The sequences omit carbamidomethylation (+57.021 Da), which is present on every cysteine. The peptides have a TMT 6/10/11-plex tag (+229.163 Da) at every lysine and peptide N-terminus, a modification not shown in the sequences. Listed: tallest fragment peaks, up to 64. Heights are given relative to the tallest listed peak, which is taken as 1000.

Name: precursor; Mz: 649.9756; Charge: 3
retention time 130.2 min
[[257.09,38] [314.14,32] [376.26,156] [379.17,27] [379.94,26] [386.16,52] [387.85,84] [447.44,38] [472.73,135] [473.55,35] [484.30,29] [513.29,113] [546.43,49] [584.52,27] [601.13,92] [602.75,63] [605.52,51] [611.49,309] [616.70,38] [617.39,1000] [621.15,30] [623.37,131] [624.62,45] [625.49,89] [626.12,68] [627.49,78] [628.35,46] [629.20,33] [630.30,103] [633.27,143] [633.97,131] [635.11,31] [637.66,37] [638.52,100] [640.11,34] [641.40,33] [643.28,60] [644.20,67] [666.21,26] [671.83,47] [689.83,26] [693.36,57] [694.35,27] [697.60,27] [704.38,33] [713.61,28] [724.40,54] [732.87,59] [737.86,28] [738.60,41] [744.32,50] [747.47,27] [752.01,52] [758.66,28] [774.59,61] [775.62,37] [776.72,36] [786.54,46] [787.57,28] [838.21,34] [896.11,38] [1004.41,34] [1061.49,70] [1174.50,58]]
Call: SS(+79.97)MEMEGIFNHK
Probability correct: 0.60
Alternatives: S(+79.97)SMEMEGIFNHK, 0.40
Protein: Triple functional domain protein (Trio, Q0KL02) | Neutral mass: 1946.905 Da
Peak labels (top candidate): 617.39 -> prec-H3PO4 3+ | 376.26 -> y1 | 472.73 -> y6 2+ | 513.29 -> y2 | 387.85 -> y4 2+ | 627.49 -> y3 | 1061.49 -> b7 | 774.59 -> y4 | 732.87 -> y10 2+ | 1174.50 -> b8 | 744.32 -> b4 | 775.62 -> y4 iso1 | 1004.41 -> b6 | 484.30 -> b2 | 737.86 -> b11-H3PO4 2+

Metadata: Origin (species): Mus musculus. Sample conditions: material: striatum; treatment: L-DOPA; extract: phosphopeptide enrichment (Fe-NTA). Digested with trypsin. Fragmentation by CID; spectra measured on Orbitrap Fusion. Fragment masses are of low resolution, good to about 0.5 m/z.